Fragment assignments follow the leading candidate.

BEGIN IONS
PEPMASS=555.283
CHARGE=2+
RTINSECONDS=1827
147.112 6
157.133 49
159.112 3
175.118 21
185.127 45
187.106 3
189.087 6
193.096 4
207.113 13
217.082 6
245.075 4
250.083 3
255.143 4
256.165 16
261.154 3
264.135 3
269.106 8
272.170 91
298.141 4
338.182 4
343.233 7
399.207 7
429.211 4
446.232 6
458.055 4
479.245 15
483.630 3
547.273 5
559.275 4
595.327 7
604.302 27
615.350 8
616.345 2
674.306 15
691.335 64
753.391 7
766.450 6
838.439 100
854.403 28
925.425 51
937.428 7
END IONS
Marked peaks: 147.112: y1+; 261.154: y2+; 446.232: y4+; 547.273: y5+; 604.302: y6+; 691.335: y7+; 854.403: y8+; 925.425: y9+; 185.127: b2+; 256.165: b3+; 429.211: y4-NH3+; 674.306: y7-NH3+; 157.133: a2+
Best match: ALAYSGTANNK - confident, 99%
Formula: C47H76N14O17
Calculated mass: 1108.5513 Da
Explained intensity: 47%
Bond coverage: 8 of 10
Precursor neutral mass: 1108.551 Da
Termini: one end was not made by the enzyme
Order not shown by the fragments: A1-L2, A8-N9

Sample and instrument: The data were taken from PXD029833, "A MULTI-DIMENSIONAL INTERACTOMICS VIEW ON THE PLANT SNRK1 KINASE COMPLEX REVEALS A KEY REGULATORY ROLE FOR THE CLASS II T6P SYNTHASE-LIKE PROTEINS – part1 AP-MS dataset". This sample is of Arabidopsis thaliana origin. The proteins underwent trypsin digestion.